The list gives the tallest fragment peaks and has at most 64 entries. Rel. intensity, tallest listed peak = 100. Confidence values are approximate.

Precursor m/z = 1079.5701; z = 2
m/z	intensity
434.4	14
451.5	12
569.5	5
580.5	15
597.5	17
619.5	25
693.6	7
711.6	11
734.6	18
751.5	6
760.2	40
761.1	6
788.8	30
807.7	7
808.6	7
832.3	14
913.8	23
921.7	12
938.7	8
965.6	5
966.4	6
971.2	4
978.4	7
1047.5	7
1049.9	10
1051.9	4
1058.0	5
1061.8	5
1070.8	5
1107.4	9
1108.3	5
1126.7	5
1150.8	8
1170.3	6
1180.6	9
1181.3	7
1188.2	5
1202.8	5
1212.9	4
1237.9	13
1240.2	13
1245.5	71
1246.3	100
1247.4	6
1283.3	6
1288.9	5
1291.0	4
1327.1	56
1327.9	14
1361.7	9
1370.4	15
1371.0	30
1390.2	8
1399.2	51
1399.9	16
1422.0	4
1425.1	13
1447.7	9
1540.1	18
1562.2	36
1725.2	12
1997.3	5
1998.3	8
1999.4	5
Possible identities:
#1 [TMTpro]-EYPNLSTSLDDAFLLR [99%]
Modified residues: a TMTpro tag on the N-terminus
Formula: C91[13C]7H153N21[15N]2O31
Precursor error: -1.0 ppm
Cleavages seen: 7 of 15
From protein: Alpha-tocopherol transfer protein-like (TTPAL, Q9BTX7)
Position in protein: 68-83
Observed mass: 2157.126 Da
Ion assignments: 434.4 [b1] | 569.5 [a2] | 580.5 [b2-NH3] | 597.5 [b2] | 619.5 [y5] | 734.6 [y6] | 921.7 [b5] | 1049.9 [y9] | 1070.8 [p-H2O²⁺] | 1150.8 [y10] | 1237.9 [y11] | 1425.1 [b10] | 1540.1 [b11] | 1562.2 [y14] | 1725.2 [y15]

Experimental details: Sample: Homo sapiens. The digest was prepared with trypsin. Fragmentation method: CID. MS2 resolution: low (0.5 m/z tolerance).